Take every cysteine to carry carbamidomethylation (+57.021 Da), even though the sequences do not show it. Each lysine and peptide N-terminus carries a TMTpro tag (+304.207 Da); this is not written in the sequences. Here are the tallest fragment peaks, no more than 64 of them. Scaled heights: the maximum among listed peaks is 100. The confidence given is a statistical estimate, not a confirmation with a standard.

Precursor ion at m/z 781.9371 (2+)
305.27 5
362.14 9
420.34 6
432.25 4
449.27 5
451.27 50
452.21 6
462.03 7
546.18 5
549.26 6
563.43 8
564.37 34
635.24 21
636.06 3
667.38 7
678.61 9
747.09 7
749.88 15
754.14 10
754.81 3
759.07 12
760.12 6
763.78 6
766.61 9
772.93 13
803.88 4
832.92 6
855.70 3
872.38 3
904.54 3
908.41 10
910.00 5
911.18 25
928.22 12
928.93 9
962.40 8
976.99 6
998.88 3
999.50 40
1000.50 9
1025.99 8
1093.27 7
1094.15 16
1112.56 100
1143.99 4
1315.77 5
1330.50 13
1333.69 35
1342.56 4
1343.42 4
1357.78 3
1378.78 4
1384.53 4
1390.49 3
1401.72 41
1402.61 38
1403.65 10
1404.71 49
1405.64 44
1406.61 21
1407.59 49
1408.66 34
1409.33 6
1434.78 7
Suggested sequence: GSSNS[+27.9949]YAIK - 65% / GSS[+27.9949]NSYAIK - 15%
The site of the modification is ambiguous.
Observed mass: 1561.860 Da
Peak annotations for the first candidate:
305.27 5 none
362.14 9 b1
420.34 6 none
432.25 4 none
449.27 5 b2
451.27 50 y1
452.21 6 y1 isotope
462.03 7 none
546.18 5 none
549.26 6 none
563.43 8 none
564.37 34 y2
635.24 21 y3
636.06 3 y3 isotope
667.38 7 none
678.61 9 none
747.09 7 none
749.88 15 none
754.14 10 none
754.81 3 none
759.07 12 none
760.12 6 none
763.78 6 none
766.61 9 none
772.93 13 precursor-18(2+)
803.88 4 none
832.92 6 none
855.70 3 none
872.38 3 none
904.54 3 none
908.41 10 none
910.00 5 none
911.18 25 b6-17
928.22 12 b6
928.93 9 none
962.40 8 none
976.99 6 none
998.88 3 none
999.50 40 b7
1000.50 9 b7 isotope
1025.99 8 none
1093.27 7 none
1094.15 16 none
1112.56 100 b8
1143.99 4 none
1315.77 5 none
1330.50 13 none
1333.69 35 none
1342.56 4 none
1343.42 4 none
1357.78 3 none
1378.78 4 none
1384.53 4 none
1390.49 3 none
1401.72 41 none
1402.61 38 none
1403.65 10 none
1404.71 49 none
1405.64 44 none
1406.61 21 none
1407.59 49 none
1408.66 34 none
1409.33 6 none
1434.78 7 none

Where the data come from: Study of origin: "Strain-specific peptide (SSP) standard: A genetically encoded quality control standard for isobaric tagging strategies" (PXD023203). Taxon: Mus musculus. Sample details: material: liver; mixed channels: liver from 8 mouse strains (129S1/SvImJ, A/J, C57BL/6J, CAST/EiJ, NOD/ShiLtJ, NZO/HlLtJ, PWK/PhJ, WSB/EiJ). Digestion was done with trypsin. Setup: Orbitrap Eclipse, CID. Low-resolution MS/MS; allow 0.5 m/z on fragment masses.